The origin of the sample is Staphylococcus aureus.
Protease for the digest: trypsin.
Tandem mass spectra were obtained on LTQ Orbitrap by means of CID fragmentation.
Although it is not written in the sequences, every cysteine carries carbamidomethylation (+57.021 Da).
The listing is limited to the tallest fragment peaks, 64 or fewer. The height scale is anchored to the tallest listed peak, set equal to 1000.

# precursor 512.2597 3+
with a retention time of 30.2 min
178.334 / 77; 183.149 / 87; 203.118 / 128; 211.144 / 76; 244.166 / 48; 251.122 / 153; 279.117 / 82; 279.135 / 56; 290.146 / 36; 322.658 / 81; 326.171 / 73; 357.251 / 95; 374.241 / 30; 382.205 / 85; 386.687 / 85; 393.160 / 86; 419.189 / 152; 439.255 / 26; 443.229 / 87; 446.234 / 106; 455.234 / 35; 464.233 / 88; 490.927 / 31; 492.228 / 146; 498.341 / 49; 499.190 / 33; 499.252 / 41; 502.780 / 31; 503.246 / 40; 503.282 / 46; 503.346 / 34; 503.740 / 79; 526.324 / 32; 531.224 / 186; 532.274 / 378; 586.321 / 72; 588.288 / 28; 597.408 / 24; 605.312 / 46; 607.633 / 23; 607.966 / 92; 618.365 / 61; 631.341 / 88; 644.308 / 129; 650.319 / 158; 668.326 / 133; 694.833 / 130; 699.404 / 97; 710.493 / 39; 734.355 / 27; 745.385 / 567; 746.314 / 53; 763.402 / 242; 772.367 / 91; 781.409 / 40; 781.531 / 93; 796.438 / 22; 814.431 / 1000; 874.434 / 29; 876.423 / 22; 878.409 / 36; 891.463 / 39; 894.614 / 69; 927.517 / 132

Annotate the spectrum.
374.241: y3+ +NIK; 503.282: y4+ +E; 650.319: y5+ +M[+15.9949]; 763.402: y6+ +L; 382.205: y6++; 891.463: y7+ +Q; 446.234: y7++; 502.780: y8++ +I; 531.224: b5+; 644.308: b6+ +I; 772.367: b7+ +Q; 586.321: y5-CH4SO+; 699.404: y6-CH4SO+; 745.385: y6-H2O+; 874.434: y7-NH3+; 490.927: p-CH4SO+++

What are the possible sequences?
* ICDAAIQLM[+15.9949]ENIK: confident

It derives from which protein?
Pyruvate carboxylase (pycA, A0A0H3JRU9), residues 258 to 270.

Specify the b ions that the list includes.
b5, b6 and b7.

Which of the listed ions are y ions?
y3, y4, y5, y6, y7 and y8.

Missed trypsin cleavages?
Zero missed sites.